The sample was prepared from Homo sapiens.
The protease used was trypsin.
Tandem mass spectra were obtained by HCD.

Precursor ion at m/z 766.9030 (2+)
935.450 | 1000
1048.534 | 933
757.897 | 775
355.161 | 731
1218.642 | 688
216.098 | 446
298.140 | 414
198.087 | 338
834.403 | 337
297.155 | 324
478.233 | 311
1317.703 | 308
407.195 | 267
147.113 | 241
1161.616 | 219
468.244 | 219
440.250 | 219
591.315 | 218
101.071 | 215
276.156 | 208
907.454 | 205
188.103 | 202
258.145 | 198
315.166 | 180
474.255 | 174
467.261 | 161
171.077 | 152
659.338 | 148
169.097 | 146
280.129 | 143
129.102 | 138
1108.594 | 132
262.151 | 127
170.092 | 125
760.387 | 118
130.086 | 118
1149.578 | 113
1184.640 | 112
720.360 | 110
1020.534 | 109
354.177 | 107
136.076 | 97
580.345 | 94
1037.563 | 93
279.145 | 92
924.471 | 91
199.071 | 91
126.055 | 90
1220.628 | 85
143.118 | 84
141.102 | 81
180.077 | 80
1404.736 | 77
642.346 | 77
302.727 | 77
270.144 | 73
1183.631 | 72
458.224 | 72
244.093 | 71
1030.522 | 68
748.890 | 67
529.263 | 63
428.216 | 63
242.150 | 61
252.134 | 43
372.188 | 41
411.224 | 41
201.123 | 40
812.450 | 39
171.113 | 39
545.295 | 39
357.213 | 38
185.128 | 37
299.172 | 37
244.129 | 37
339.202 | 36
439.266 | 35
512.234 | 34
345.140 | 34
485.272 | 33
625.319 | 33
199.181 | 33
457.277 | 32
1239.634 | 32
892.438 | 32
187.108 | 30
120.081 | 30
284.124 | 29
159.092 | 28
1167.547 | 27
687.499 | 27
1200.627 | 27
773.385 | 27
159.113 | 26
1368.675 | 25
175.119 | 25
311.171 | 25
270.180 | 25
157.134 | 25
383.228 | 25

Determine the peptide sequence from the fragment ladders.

Precursor: m/z 766.9030; charge: 2+; neutral mass: 1531.791 Da.

y series, read from the C-terminus, starting from water plus a proton (19.018):
y1 147.113: +128.095 = K
y2 276.156: +129.043 = E
y3 407.195: +131.039 = M
y4 478.233: +71.038 = A
y5 591.315: +113.082 = L/I
y6 720.360: +129.045 = E
y7 834.403: +114.043 = N
y8 935.450: +101.047 = T
y9 1048.534: +113.084 = L/I
y10 1161.616: +113.082 = L/I
y11 1218.642: +57.026 = G
y12 1317.703: +99.061 = V
y13 1404.736: +87.033 = S
Between the last y ion and the whole peptide (MH+): 128.06 = Q

b series, read from the N-terminus, beginning at a proton (1.007):
b2 216.098: +215.091 = a gap that may be N + T, or Q + S (this step gives no order)
b3 315.166: +99.068 = V
b4 372.188: +57.022 = G
b5 485.272: +113.084 = L/I

Assigned peptide QSVGLLTNELAMEK, theoretical mass 1531.792 Da. The mass differences alone cannot distinguish L from I.

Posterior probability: 99%
Interpreted peaks:
m/z 935.450: y8
m/z 1048.534: y9
m/z 757.897: parent-H2O++
m/z 355.161: b4-NH3
m/z 1218.642: y11
m/z 216.098: b2
m/z 298.140: b3-NH3
m/z 198.087: b2-H2O
m/z 834.403: y7
m/z 297.155: b3-H2O
m/z 478.233: y4
m/z 1317.703: y12
m/z 407.195: y3
m/z 147.113: y1
m/z 1161.616: y10
m/z 468.244: b5-NH3
m/z 591.315: y5
m/z 101.071: a1
m/z 276.156: y2
m/z 188.103: a2
m/z 258.145: y2-H2O
m/z 315.166: b3
m/z 467.261: b5-H2O
m/z 169.097: int. SV-H2O
m/z 129.102: y1-H2O
m/z 1108.594: b11-H2O
m/z 130.086: y1-NH3
m/z 720.360: y6
m/z 354.177: b4-H2O
m/z 580.345: b6-H2O
m/z 1037.563: b10-H2O
m/z 924.471: b9-H2O
m/z 199.071: b2-NH3
m/z 143.118: int. GL-CO
m/z 1404.736: y13
m/z 458.224: int. LTNE
m/z 244.093: int. NE
m/z 1030.522: y9-H2O
m/z 428.216: int. NELA
m/z 372.188: b4
m/z 171.113: int. GL
m/z 357.213: int. SVGL
m/z 185.128: int. LA
m/z 244.129: int. SVG
m/z 345.140: int. TNE
m/z 485.272: b5
m/z 457.277: a5
m/z 1239.634: b12-H2O
m/z 187.108: int. SV
m/z 1200.627: y11-H2O
m/z 159.113: int. SV-CO
m/z 1368.675: b13-H2O
m/z 270.180: int. VGL
m/z 157.134: int. LA-CO